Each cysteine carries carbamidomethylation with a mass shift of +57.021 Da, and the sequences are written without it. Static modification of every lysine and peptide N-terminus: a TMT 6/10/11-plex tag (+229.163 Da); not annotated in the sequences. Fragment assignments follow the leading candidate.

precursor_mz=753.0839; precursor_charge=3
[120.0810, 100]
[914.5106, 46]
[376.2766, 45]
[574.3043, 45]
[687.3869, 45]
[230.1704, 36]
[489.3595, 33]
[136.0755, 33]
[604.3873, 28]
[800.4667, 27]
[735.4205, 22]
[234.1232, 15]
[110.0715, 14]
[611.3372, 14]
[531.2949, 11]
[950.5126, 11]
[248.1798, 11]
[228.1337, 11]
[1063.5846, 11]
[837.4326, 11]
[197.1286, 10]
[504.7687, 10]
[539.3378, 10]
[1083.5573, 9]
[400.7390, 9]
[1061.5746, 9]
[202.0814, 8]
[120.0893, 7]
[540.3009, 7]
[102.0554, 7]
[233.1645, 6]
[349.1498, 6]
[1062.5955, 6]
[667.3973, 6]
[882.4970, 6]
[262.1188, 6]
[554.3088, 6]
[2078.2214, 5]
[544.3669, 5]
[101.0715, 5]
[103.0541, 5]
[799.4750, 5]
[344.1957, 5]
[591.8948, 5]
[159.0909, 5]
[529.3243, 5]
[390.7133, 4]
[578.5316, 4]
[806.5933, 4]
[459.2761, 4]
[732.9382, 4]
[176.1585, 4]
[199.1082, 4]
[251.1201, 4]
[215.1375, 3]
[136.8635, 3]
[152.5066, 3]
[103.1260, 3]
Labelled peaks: y1 at 376.2766, y2 at 489.3595, y3 at 604.3873, y4 at 735.4205, y5 at 882.4970, y7 at 1083.5573, y14^2 at 950.5126, b3 at 459.2761, b4 at 574.3043, b5 at 687.3869, b6 at 800.4667, b7 at 914.5106, b8 at 1061.5746, int SN at 202.0814, int LN at 228.1337, int NF-CO at 234.1232, int NF at 262.1188, int SNF at 349.1498, F immonium at 120.0810, cleaved tag at 230.1704
Assignment: AGTDLLNFLSNFMDLK
Chance of being right: 99%
Chemical formula: C97[13C]8H167N21[15N]2O29S; Mass error: +3.0 ppm; Matched intensity: 65%; Cleavages seen: 13 of 15; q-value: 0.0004; Protein: Apolipoprotein A-II (APOA2, E2RAK7); Residues: 79-94; Taxon: Canis lupus; Observed mass: 2256.230 Da; Residues whose order the peaks leave open: A1-G2, S10-N11

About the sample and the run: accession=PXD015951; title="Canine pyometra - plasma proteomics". The sample comes from Canis lupus familiaris. Plasma proteome profiles of dogs with pyometra, a uterine inflammatory disease from secondary bacterial infection, were compared with clinically healthy dogs. Six healthy and six affected bitches were analysed with TMT sixplex labelling, with a pooled internal standard in each set. Recorded for this sample: material: blood plasma. Cleaved with trypsin. Instrument used: Q Exactive Plus.